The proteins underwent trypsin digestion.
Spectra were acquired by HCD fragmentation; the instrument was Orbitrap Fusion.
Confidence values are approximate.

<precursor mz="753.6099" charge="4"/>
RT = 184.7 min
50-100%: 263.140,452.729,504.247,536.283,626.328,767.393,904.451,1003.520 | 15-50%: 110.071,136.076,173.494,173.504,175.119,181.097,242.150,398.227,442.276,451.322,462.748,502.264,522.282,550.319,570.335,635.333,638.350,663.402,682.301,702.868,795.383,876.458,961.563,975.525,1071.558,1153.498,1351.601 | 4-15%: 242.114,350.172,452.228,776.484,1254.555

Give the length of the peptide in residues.
Length: 22 residues.

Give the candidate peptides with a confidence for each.
1. (+304.21)-HQPQEFPTYVEPTNDEIC(+57.02)EAFR (99%)

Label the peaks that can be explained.
y1 +R (175.119) | y5 (682.301) | y6 +I (795.383) | y9 +NDE (1153.498) | y10 +T (1254.555) | y11 +P (1351.601) | b1 +(+304.21)-H (442.276) | b2 +Q (570.335) | b4++ +PQ (398.227) | b5++ +E (462.748) | b6 +F (1071.558) | b6++ (536.283) | b8++ +PT (635.333) | b8-H2O++ (626.328) | internal YV (263.140) | imm H (110.071) | imm Y (136.076)